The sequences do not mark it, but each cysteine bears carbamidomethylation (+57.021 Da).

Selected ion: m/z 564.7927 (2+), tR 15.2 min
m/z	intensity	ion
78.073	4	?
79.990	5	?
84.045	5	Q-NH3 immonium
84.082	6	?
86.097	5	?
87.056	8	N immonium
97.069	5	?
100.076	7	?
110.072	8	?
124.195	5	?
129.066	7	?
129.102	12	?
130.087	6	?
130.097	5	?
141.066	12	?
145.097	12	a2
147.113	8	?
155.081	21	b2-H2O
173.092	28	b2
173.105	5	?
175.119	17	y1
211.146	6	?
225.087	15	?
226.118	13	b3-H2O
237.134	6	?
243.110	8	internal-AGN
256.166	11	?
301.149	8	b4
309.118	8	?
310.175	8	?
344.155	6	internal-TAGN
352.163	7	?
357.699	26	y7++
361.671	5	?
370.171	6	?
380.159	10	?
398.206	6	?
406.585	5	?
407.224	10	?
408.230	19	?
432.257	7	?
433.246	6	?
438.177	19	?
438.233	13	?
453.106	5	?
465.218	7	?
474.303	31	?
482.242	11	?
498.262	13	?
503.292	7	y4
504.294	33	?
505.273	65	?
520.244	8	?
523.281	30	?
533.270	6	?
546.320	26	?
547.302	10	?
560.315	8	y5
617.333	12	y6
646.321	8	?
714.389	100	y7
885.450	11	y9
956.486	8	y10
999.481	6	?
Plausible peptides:
1. ATAGNPGGQTVR	very strong
Formula: C45H77N17O17
Mass error: +2.2 ppm
Explained intensity: 36%
Cleavages seen: 8 of 11
From protein: Multifunctional protein CAD (CAD, P27708)
Residues: 360-371
Species: Homo sapiens
Measured neutral mass: 1127.571 Da

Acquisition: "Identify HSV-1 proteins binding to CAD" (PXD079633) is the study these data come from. The sample material stems from Homo sapiens. Recorded for this sample: strain: HEK293T; material: cell lysate; genotype: overexpression of Flag-tagged CAD; treatment: HSV-1 infection. The peptides come from proteins digested with trypsin. MS/MS on Q Exactive, fragmentation by HCD.